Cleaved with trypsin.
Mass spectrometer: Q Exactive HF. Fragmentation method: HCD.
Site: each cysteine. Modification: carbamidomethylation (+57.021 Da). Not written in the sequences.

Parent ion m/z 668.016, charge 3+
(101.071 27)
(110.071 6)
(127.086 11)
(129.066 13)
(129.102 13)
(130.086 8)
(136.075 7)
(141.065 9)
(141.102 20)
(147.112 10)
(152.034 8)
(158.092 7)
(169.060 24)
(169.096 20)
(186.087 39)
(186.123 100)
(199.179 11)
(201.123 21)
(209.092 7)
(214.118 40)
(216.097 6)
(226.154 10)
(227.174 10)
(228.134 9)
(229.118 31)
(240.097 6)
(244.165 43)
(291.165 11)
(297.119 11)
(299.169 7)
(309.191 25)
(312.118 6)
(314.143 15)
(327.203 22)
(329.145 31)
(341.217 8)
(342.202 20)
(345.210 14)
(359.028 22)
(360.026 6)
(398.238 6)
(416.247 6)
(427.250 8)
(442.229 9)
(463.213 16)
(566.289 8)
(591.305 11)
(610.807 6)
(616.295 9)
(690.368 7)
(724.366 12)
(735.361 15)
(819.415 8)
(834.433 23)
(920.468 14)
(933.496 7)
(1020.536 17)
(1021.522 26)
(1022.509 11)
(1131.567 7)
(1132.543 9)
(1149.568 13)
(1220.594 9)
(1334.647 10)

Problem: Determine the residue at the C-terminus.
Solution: The residue is lysine (K).

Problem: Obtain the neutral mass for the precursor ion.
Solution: Take the m/z, subtract 1.00728, multiply what remains by 3, and you get 2001.026 Da.

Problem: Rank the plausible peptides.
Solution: NVDIILNAQTTEVKGDGSK (prob. 99%)

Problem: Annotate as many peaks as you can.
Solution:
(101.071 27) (imm Q)
(110.071 6) (unknown)
(127.086 11) (unknown)
(129.066 13) (unknown)
(129.102 13) (y1-H2O+)
(130.086 8) (y1-NH3+)
(136.075 7) (unknown)
(141.065 9) (unknown)
(141.102 20) (unknown)
(147.112 10) (y1+)
(152.034 8) (unknown)
(158.092 7) (unknown)
(169.060 24) (unknown)
(169.096 20) (unknown)
(186.087 39) (unknown)
(186.123 100) (a2+)
(199.179 11) (unknown)
(201.123 21) (unknown)
(209.092 7) (unknown)
(214.118 40) (b2+)
(216.097 6) (unknown)
(226.154 10) (unknown)
(227.174 10) (unknown)
(228.134 9) (unknown)
(229.118 31) (unknown)
(240.097 6) (unknown)
(244.165 43) (unknown)
(291.165 11) (y3+)
(297.119 11) (unknown)
(299.169 7) (int(LNA))
(309.191 25) (unknown)
(312.118 6) (b3-NH3+)
(314.143 15) (int(NAQ))
(327.203 22) (unknown)
(329.145 31) (b3+)
(341.217 8) (int(ILN))
(342.202 20) (int(DII))
(345.210 14) (unknown)
(359.028 22) (unknown)
(360.026 6) (unknown)
(398.238 6) (unknown)
(416.247 6) (unknown)
(427.250 8) (unknown)
(442.229 9) (b4+)
(463.213 16) (y5+)
(566.289 8) (y11-H2O++)
(591.305 11) (y6+)
(610.807 6) (y12++)
(616.295 9) (unknown)
(690.368 7) (y7+)
(724.366 12) (y14++)
(735.361 15) (unknown)
(819.415 8) (y8+)
(834.433 23) (unknown)
(920.468 14) (y9+)
(933.496 7) (unknown)
(1020.536 17) (unknown)
(1021.522 26) (y10+)
(1022.509 11) (unknown)
(1131.567 7) (y11-H2O+)
(1132.543 9) (y11-NH3+)
(1149.568 13) (y11+)
(1220.594 9) (y12+)
(1334.647 10) (y13+)

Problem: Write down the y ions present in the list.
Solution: y1, y3, y5, y6, y7, y8, y9, y10, y11, y12, y13 and y14.

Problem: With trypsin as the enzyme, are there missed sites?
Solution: missed=1; after K14.

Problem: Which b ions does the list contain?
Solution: b2, b3 and b4.

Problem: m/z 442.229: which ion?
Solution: The ion at m/z 442.229 is b4+, corresponding to the first 4 residues (NVDI), charge 1+.